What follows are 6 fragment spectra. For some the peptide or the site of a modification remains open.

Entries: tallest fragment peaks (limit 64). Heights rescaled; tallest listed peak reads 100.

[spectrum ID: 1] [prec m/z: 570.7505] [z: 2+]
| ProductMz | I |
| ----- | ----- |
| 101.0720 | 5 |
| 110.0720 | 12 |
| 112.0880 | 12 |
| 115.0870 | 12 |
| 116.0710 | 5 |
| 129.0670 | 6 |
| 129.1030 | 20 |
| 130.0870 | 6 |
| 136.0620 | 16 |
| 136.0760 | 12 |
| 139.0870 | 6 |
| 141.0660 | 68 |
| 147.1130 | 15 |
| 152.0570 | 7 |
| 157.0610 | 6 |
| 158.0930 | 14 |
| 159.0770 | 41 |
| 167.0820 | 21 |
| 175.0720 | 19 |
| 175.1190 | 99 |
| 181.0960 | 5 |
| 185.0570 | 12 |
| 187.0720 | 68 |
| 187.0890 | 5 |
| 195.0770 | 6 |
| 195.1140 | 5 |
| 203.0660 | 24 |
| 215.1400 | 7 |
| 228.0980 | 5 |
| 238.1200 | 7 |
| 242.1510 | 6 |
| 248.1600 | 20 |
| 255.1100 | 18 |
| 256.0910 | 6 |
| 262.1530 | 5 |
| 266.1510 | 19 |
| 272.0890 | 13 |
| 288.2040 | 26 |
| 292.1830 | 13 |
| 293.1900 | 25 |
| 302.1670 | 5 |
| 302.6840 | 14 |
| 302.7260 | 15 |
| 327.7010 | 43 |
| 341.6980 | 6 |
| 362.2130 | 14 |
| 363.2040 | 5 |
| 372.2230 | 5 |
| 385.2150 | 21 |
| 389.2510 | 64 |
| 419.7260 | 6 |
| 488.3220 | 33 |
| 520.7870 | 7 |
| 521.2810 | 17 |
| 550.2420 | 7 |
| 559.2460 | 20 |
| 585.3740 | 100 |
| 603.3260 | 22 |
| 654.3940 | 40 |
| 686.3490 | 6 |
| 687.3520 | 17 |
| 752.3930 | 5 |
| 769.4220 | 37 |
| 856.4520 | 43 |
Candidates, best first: {"ADSDS[+79.9663]PVTLR": "99%"}
Modifications: phosphorylation on S5; Elemental formula: C43H74N13O21P; Calculated mass: 1139.4860 Da; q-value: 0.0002; Source protein: 40S ribosomal protein S24 (NCU07182, Q1K5V9); Protein positions: 2-11; Protein's organism: Neurospora crassa
Annotated peaks: 585.3740 [y(5)], 175.1190 [y(1)], 187.0720 [b(2)], 389.2510 [y(3)], 327.7010 [y(6)-H3PO4²⁺], 856.4520 [y(8)-H3PO4], 159.0770 [a(2)], 654.3940 [y(6)-H3PO4], 769.4220 [y(7)-H3PO4], 488.3220 [y(4)], 288.2040 [y(2)], 293.1900 [y(5)²⁺], 203.0660 [DS internal], 385.2150 [y(7)-H3PO4²⁺], 175.0720 [DS-CO internal], 158.0930 [y(1)-NH3], 112.0880 [immonium R-NH3], 185.0570 [DS-H2O internal], 215.1400 [TL internal], 256.0910 [b(3)-H2O], 372.2230 [y(3)-NH3]

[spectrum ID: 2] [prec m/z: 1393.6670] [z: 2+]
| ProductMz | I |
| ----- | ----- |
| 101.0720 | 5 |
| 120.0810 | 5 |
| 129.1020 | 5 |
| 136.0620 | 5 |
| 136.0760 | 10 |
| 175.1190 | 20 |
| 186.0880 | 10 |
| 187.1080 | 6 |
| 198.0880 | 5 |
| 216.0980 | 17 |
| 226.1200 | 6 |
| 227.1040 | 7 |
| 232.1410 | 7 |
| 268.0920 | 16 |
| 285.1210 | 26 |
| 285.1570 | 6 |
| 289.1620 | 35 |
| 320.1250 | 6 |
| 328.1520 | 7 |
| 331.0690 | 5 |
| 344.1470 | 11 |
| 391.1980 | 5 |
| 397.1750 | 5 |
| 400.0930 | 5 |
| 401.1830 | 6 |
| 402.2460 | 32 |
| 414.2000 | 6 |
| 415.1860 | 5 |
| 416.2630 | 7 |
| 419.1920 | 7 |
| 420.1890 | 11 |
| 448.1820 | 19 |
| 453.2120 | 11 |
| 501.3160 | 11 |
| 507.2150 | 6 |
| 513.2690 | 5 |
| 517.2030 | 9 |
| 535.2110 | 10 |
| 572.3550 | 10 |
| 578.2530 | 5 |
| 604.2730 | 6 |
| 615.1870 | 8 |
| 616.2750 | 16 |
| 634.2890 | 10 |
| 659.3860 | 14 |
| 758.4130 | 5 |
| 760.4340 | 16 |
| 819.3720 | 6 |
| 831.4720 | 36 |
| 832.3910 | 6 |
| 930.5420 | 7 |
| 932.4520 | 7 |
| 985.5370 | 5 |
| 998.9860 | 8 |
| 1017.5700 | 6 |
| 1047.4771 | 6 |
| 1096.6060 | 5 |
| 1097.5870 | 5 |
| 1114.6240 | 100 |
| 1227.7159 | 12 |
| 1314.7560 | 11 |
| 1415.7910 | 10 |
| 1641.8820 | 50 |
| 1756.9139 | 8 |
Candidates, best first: {"SQS[+79.9663]YSVGQLDPETSLPSVATSAVLGGR": "65%", "SQSYS[+79.9663]VGQLDPETSLPSVATSAVLGGR": "30%"}
The site of the modification is ambiguous.
Source protein: PSP1 domain-containing protein (NCU01777, Q1K5Q2); Protein positions: 214-240; Protein's organism: Neurospora crassa
Annotated peaks, assuming the first: 1114.6240 [y(12)], 1641.8820 [y(17)], 831.4720 [y(9)], 289.1620 [y(3)], 402.2460 [y(4)], 285.1210 [b(3)-H3PO4], 175.1190 [y(1)], 448.1820 [b(4)-H3PO4], 216.0980 [b(2)], 760.4340 [y(8)], 659.3860 [y(7)], 1227.7159 [y(13)], 501.3160 [y(5)], 1314.7560 [y(14)], 1415.7910 [y(15)], 634.2890 [b(6)-H3PO4], 535.2110 [b(5)-H3PO4], 136.0760 [immonium Y], 186.0880 [GQ internal], 572.3550 [y(6)], 1756.9139 [y(18)], 615.1870 [b(5)-H2O], 232.1410 [y(2)], 227.1040 [PE internal], 328.1520 [PET internal], 930.5420 [y(10)], 932.4520 [b(9)-H3PO4], 1047.4771 [b(10)-H3PO4], 187.1080 [SV internal], 285.1570 [VGQ internal], 1017.5700 [y(11)], 414.2000 [GQLD internal], 819.3720 [b(8)-H3PO4], 1097.5870 [y(12)-NH3], 331.0690 [S[+79.9663]Y internal], 415.1860 [PETS internal], 101.0720 [immonium Q], 1096.6060 [y(12)-H2O], 198.0880 [b(2)-H2O]

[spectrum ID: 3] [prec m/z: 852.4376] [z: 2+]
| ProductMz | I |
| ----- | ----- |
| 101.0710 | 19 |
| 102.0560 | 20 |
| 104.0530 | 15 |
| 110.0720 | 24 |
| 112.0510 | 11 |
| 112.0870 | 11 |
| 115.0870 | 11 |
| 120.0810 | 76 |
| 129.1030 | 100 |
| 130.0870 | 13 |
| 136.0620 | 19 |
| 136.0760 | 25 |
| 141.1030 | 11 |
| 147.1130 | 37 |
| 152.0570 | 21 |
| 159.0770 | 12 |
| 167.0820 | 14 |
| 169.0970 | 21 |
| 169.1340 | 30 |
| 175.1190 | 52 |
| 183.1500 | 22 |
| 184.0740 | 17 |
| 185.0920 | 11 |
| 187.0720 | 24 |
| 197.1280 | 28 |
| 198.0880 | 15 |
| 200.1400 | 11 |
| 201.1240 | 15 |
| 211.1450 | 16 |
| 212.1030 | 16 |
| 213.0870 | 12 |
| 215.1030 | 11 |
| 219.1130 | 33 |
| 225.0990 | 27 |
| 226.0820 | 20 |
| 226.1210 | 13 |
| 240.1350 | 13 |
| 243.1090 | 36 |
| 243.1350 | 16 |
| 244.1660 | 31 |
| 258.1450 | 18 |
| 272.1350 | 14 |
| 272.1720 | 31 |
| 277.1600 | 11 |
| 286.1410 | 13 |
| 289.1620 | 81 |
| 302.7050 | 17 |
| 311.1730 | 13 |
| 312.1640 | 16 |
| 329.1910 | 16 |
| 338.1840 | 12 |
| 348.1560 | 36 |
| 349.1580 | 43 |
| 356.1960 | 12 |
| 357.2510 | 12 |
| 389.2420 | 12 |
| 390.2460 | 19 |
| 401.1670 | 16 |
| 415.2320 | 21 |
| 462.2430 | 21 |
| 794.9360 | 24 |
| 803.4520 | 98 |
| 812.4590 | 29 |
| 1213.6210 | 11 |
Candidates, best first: {"RYSNS[+79.9663]PIPLPAVPGR": "40%", "RYS[+79.9663]NSPIPLPAVPGR": "5%"}
The site of the modification is ambiguous.
Annotated peaks, assuming the first: 803.4520 [prec-H3PO4²⁺], 175.1190 [y(1)], 136.0760 [immonium Y], 312.1640 [y(3)-NH3], 329.1910 [y(3)], 112.0870 [immonium R-NH3]

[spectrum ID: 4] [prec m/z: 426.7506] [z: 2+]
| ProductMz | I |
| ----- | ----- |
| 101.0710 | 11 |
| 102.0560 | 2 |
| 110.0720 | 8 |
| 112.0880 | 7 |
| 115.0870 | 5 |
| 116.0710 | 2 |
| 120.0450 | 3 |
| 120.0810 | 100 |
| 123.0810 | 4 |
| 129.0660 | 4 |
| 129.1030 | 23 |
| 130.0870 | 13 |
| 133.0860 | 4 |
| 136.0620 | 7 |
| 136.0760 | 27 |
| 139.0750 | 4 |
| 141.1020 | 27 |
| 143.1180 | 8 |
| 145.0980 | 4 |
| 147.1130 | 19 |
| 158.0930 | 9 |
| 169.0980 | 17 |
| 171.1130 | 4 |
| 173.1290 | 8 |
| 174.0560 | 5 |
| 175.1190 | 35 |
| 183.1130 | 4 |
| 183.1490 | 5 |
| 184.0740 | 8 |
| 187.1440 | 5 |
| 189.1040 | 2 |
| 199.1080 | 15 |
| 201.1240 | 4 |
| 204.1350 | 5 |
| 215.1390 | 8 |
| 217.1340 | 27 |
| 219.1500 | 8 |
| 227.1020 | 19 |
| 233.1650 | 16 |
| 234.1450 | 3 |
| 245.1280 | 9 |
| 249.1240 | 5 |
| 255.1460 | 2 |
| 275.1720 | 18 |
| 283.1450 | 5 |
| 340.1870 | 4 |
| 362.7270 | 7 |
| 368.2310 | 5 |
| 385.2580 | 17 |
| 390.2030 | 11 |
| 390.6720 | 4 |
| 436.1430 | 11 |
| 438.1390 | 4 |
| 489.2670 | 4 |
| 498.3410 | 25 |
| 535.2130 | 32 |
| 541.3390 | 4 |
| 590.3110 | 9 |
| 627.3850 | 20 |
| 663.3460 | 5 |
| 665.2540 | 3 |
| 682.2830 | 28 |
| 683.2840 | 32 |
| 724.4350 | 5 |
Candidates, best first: {"GAPELPIR": "99%"}
Modifications: none; Elemental formula: C38H65N11O11; Calculated mass: 851.4865 Da; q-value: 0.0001; Source protein: Large ribosomal subunit protein uL5m (mrpl7, Q1K6P0); Protein positions: 178-185; Protein's organism: Neurospora crassa
Annotated peaks: 175.1190 [y(1)], 498.3410 [y(4)], 627.3850 [y(5)], 385.2580 [y(3)], 101.0710 [a(2)], 158.0930 [y(1)-NH3], 112.0880 [immonium R-NH3], 362.7270 [y(6)²⁺], 724.4350 [y(6)], 368.2310 [y(3)-NH3], 129.0660 [b(2)], 102.0560 [immonium E]

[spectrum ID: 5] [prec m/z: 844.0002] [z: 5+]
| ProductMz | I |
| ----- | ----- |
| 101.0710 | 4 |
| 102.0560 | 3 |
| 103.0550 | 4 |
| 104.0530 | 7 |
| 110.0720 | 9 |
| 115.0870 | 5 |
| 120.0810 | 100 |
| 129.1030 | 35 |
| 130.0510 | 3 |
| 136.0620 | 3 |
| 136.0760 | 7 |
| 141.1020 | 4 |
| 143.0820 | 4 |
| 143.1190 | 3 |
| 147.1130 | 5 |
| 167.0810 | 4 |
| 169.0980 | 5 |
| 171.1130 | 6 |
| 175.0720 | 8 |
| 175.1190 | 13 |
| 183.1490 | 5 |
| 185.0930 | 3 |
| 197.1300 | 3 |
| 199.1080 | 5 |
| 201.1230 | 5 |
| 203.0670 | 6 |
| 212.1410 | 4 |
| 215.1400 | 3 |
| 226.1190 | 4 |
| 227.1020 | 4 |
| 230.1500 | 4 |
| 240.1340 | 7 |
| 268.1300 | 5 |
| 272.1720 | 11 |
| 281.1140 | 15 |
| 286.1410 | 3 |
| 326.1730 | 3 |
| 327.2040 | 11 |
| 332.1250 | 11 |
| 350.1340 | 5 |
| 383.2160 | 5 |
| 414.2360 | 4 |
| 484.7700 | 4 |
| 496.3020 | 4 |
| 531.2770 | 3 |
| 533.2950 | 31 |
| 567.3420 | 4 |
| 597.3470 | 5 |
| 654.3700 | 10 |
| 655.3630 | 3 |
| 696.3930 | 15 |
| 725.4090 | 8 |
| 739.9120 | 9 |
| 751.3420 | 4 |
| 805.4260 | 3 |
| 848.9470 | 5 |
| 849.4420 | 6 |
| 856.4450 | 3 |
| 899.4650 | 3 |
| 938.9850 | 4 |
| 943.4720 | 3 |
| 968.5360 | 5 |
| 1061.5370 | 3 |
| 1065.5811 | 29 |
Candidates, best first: {"DSFASSRPNTSYNKGEQLTAS[+79.9663]PTSMSPTKPPQQSQKPR": "45%", "DSFASSRPNTS[+79.9663]YNKGEQLTASPTSMSPTKPPQQSQKPR": "10%", "DSFASSRPNTSYNKGEQLT[+79.9663]ASPTSMSPTKPPQQSQKPR": "10%", "DSFASSRPNT[+79.9663]SYNKGEQLTASPTSMSPTKPPQQSQKPR": "10%"}
The site of the modification is ambiguous.
Annotated peaks, assuming the first: 120.0810 [immonium F], 533.2950 [y(9)²⁺], 1065.5811 [y(9)], 696.3930 [y(12)²⁺], 175.1190 [y(1)], 327.2040 [PTK internal], 272.1720 [y(2)], 332.1250 [b(3)-H2O], 739.9120 [y(13)²⁺], 175.0720 [a(2)], 725.4090 [y(6)-H2O], 136.0760 [immonium Y], 104.0530 [immonium M], 849.4420 [y(15)²⁺+i], 203.0670 [b(2)], 171.1130 [PT-CO internal], 350.1340 [b(3)], 199.1080 [PT internal], 268.1300 [PTS-H2O internal], 968.5360 [y(8)], 597.3470 [y(10)²⁺], 848.9470 [y(15)²⁺], 414.2360 [QLTA internal], 167.0810 [SP-H2O internal], 226.1190 [PQ internal], 101.0710 [immonium Q], 230.1500 [TK internal], 751.3420 [b(7)], 484.7700 [y(8)²⁺], 212.1410 [TK-H2O internal], 938.9850 [y(17)-H2O²⁺], 215.1400 [LT internal], 899.4650 [y(16)²⁺], 185.0930 [SP internal], 102.0560 [immonium E], 805.4260 [y(14)²⁺], 197.1300 [LT-H2O internal], 286.1410 [PTS internal]

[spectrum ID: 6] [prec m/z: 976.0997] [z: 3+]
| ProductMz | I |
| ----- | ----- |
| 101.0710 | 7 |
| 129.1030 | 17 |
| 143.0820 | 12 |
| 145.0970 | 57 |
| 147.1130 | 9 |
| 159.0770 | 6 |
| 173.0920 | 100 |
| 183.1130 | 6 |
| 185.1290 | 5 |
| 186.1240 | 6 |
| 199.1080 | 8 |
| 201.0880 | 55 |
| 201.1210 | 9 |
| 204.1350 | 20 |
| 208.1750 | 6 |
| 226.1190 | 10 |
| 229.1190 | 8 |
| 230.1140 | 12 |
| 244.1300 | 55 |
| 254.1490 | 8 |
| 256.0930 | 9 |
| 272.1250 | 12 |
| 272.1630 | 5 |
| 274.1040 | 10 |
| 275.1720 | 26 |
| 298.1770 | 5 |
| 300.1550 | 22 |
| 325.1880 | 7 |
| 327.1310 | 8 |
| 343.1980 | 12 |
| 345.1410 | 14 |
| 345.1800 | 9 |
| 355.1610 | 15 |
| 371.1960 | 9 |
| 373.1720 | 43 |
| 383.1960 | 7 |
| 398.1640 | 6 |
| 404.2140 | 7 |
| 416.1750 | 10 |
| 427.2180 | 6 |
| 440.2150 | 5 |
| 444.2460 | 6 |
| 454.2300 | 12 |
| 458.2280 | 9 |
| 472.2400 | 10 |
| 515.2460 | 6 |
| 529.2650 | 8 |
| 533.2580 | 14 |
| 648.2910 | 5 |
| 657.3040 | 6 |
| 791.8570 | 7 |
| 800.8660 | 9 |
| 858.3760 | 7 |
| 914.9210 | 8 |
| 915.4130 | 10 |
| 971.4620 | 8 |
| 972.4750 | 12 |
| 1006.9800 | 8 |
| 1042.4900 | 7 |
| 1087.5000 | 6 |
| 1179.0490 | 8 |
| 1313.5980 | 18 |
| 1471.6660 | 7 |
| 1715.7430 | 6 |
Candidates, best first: {"TAAEVADSAALLDEGTPEDRVS[+79.9663]DEEAGK": "98%"}
Modifications: phosphorylation on S22; Elemental formula: C116H189N32O54P; Calculated mass: 2925.2765 Da; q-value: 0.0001; Source protein: AMP-activated protein kinase glycogen-binding domain-containing protein (NCU06247, Q7SBR0); Protein positions: 885-912; Protein's organism: Neurospora crassa
Annotated peaks: 173.0920 [b(2)], 145.0970 [a(2)], 201.0880 [AE internal], 244.1300 [b(3)], 373.1720 [b(4)], 275.1720 [y(3)], 300.1550 [AEV internal], 204.1350 [y(2)], 1313.5980 [y(12)-H3PO4], 129.1030 [y(1)-H2O], 355.1610 [b(4)-H2O], 345.1410 [ADSA internal], 533.2580 [y(5)], 272.1250 [AAE internal], 143.0820 [AA internal], 343.1980 [SAAL internal], 454.2300 [b(5)-H2O], 230.1140 [SAA internal], 972.4750 [y(9)-H3PO4], 226.1190 [b(3)-H2O], 274.1040 [ADS internal], 472.2400 [b(5)], 256.0930 [ADS-H2O internal], 147.1130 [y(1)], 800.8660 [y(15)-H3PO4²⁺], 371.1960 [AAEV internal], 345.1800 [a(4)], 199.1080 [TP internal], 1179.0490 [y(23)-H3PO4²⁺], 1006.9800 [b(20)²⁺], 229.1190 [EV internal], 914.9210 [y(17)-H3PO4²⁺], 971.4620 [y(18)-H3PO4²⁺], 404.2140 [y(4)], 1471.6660 [y(14)-H3PO4], 1042.4900 [y(20)-H3PO4²⁺], 858.3760 [y(16)-H3PO4²⁺], 1715.7430 [y(16)-H3PO4], 657.3040 [y(12)-H3PO4²⁺], 515.2460 [y(5)-H2O], 186.1240 [y(2)-H2O], 444.2460 [a(5)], 1087.5000 [y(10)-H3PO4], 159.0770 [SA internal], 185.1290 [AL internal], 648.2910 [y(6)]

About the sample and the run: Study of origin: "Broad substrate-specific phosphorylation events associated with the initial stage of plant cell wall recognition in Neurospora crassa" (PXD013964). The sample was obtained from Neurospora crassa. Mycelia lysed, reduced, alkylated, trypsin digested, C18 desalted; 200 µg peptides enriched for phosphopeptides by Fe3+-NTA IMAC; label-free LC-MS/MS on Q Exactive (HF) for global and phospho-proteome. Protease for the digest: trypsin.